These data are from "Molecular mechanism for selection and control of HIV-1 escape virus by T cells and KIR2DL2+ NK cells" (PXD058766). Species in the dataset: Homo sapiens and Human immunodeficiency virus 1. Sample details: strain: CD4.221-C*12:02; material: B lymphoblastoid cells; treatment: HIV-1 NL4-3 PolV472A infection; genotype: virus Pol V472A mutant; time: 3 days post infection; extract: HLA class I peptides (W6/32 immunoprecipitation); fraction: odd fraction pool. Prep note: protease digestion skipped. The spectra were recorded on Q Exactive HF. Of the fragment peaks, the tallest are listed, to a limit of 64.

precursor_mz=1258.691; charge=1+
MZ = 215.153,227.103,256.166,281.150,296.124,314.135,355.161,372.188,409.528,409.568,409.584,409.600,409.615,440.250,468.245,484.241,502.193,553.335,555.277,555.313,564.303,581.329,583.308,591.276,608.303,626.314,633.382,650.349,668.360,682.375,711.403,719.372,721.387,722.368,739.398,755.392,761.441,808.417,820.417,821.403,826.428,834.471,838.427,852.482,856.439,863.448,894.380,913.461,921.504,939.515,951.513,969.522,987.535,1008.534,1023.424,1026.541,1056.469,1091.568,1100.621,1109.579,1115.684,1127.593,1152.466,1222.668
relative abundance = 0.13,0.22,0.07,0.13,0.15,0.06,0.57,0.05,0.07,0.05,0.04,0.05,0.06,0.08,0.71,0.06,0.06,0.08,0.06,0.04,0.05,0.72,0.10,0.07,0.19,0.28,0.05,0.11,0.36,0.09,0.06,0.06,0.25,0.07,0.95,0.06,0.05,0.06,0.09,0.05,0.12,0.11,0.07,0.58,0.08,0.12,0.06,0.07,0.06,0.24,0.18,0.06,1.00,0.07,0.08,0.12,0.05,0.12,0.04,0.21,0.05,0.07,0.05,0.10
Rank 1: SAIPEQIISSTL [99%]
Modifications: none | Calculated monoisotopic mass: 1257.6816 Da | Explained intensity: 69% | Measured neutral mass: 1257.684 Da | Order not shown by the fragments: S1-A2, P4-E5
Peak annotations: 987.54 is y9; 739.40 is b7; 581.33 is PEQII internal; 468.25 is IPEQ internal; 852.48 is b8; 355.16 is PEQ internal; 668.36 is PEQIIS internal; 626.31 is b6; 721.39 is b7-H2O; 939.52 is b9; 227.10 is PE internal; 1109.58 is b11-H2O; 608.30 is b6-H2O; 1026.54 is b10; 834.47 is b8-H2O; 1127.59 is b11; 1008.53 is b10-H2O; 722.37 is b7-NH3; 921.50 is b9-H2O; 711.40 is a7; 969.52 is y9-H2O; 761.44 is y7; 633.38 is y6; 1100.62 is y10